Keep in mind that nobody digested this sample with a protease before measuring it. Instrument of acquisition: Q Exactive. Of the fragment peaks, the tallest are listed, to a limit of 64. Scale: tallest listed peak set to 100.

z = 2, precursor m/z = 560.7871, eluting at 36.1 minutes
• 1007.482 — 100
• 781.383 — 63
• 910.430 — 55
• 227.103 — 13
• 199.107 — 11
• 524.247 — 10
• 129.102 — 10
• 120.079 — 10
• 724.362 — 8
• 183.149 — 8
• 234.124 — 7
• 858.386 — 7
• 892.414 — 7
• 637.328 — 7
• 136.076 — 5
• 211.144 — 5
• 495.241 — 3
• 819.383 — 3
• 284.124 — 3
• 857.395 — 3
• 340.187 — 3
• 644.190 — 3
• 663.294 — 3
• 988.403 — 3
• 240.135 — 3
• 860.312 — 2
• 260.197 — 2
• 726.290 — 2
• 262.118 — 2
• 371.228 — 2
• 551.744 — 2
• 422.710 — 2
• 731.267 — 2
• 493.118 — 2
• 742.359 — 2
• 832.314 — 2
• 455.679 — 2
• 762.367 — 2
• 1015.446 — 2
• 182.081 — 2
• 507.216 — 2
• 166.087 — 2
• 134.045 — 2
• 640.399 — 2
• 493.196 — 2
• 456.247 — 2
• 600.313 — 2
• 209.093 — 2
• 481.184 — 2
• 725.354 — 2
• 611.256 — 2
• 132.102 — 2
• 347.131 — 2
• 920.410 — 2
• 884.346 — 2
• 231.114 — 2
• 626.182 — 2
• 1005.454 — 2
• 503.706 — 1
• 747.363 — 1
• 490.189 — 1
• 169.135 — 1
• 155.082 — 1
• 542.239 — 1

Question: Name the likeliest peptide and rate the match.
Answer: LPEGSLGREY (prob. 99%)

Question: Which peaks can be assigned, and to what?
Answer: 182.081 is y1 | 524.247 is y4 | 637.328 is y5 | 724.362 is y6 | 781.383 is y7 | 910.430 is y8 | 1007.482 is y9 | 211.144 is b2 | 340.187 is b3 | 507.216 is y4-NH3 | 892.414 is y8-H2O | 495.241 is y9-H2O^2 | 183.149 is a2 | 199.107 is int(PE-CO) | 209.093 is int(PE-H2O) | 227.103 is int(PE) | 284.124 is int(PEG) | 136.076 is immonium Y

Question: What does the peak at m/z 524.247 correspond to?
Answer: The peak at m/z 524.247 comes from y4, that is, the last 4 residues (GREY), charge 1+.

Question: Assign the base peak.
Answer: The annotation at m/z 1007.482 is y9, which stands for the last 9 residues (PEGSLGREY), charge 1+.

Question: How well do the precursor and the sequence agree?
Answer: Using the theoretical m/z of 560.7853, one obtains an error of +3.2 ppm.